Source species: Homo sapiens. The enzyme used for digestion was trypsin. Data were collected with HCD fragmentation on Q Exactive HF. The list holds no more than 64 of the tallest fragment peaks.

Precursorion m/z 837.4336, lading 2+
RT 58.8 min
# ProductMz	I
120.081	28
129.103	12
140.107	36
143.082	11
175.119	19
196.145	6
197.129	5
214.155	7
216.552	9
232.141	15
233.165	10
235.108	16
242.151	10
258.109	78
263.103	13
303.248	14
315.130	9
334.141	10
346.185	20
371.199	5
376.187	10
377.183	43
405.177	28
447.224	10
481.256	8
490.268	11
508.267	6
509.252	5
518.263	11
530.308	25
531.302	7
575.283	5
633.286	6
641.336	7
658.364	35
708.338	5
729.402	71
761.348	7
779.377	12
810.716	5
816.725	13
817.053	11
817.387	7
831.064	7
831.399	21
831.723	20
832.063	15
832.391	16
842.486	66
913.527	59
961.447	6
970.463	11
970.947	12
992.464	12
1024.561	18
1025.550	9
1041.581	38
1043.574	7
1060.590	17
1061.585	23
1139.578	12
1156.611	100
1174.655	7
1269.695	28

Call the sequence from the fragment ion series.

Neutral mass 1672.853 Da (precursor m/z 837.4336, 2+).

From the C-terminus, the y series, with water plus one proton (19.018) as its origin:
y1 175.119: +156.101 = R
y2 232.141: +57.022 = G
y3 346.185: +114.044 = N
y? 530.308: +184.123 = a gap that fits A + L/I (order open)
y? 658.364: +128.056 = Q
y? 729.402: +71.038 = A
y? 842.486: +113.084 = L/I
y? 913.527: +71.041 = A
y? 1041.581: +128.054 = Q
y? 1156.611: +115.030 = D
y? 1269.695: +113.084 = L/I
Delta (MH+ - last y): 404.16 = unidentified residues

Series: b; read from: N-terminus; start: a proton (1.007):
b2 143.082: +142.075 = possibly A + A
b3 258.109: +115.027 = D
b4 405.177: +147.068 = F
b5 518.263: +113.086 = L/I
b6 633.286: +115.023 = D
b7 761.348: +128.062 = Q
b8 832.391: +71.043 = A

Reading, N- to C-terminus: <142.075>DFLDQALAQ<184.123>NGR (unresolved stretches are given as masses). L stands for leucine or isoleucine, which have the same mass.

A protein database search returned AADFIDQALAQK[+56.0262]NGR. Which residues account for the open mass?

Gap 142.075 -> AA (142.074)
Gap 184.123 -> K[+56.0262] (184.121)
Calculated mass 1672.853 Da; observed 1672.853 Da.

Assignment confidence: good, 90%
Fragment ions: 175.12 y1; 232.14 y2; 346.19 y3; 530.31 y4; 658.36 y5; 729.40 y6; 842.49 y7; 913.53 y8; 1041.58 y9; 1156.61 y10; 1269.70 y11; 143.08 b2; 258.11 b3; 405.18 b4; 518.26 b5; 633.29 b6; 761.35 b7; 832.39 b8; 641.34 y5-NH3; 1024.56 y9-NH3; 1139.58 y10-NH3; 377.18 a4; 490.27 a5; 235.11 internal DF-CO; 263.10 internal DF; 315.13 internal DQA; 334.14 internal ADF; 376.19 internal DFI; 447.22 internal ADFI; 120.08 immonium F